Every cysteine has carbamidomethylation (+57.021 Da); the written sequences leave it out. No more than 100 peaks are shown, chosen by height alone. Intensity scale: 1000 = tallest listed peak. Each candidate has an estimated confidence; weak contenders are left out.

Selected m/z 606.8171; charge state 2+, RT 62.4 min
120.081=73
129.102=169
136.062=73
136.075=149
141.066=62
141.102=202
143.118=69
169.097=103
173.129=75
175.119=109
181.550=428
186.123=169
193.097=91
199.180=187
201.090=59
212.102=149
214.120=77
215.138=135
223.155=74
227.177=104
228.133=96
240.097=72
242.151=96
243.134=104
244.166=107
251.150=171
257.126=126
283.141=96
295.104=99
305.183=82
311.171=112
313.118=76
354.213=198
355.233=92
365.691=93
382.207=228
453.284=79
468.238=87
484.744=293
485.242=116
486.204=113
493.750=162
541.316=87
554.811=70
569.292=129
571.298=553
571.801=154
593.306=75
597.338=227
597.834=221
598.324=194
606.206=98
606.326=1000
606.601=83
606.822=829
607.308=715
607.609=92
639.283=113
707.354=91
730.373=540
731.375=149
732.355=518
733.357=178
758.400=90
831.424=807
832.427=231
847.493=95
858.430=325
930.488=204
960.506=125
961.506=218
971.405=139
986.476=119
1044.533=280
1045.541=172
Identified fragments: [(305.18, "y3 +TGK"), (468.24, "y4 +Y"), (569.29, "y5 +T"), (732.36, "y6 +Y"), (831.42, "y7 +V"), (930.49, "y8 +V"), (1044.53, "y9 +N"), (571.30, "y10++ +P"), (169.10, "b2 +AP"), (283.14, "b3 +N"), (382.21, "b4 +V"), (129.10, "y1-H2O"), (186.12, "y2-H2O"), (141.10, "a2"), (354.21, "a4"), (311.17, "PNV internal"), (136.08, "imm Y"), (571.80, "y10++ iso1"), (733.36, "y6 iso1"), (832.43, "y7 iso1"), (1045.54, "y9 iso1")]
Best match: APNVVYTYTGK
Assignment confidence: very high
Formula: C56H85N13O17
Calculated monoisotopic mass: 1211.6186 Da
Precursor error: +0.8 ppm
Intensity explained: 34%
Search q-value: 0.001
Peptide ends: one end was not made by the enzyme

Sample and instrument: The sample was obtained from Mus musculus. The sample: strain: immortalized bone-marrow-derived macrophages (iBMDM); material: cells; genotype: wild type; treatment: Pam3CSK4 priming then transfected Kdo2-lipid A (double stimulation); time: 6 h priming then 24 h transfection. Proteins were subjected to digestion with trypsin. Fragmentation: HCD; instrument: LTQ Orbitrap Elite.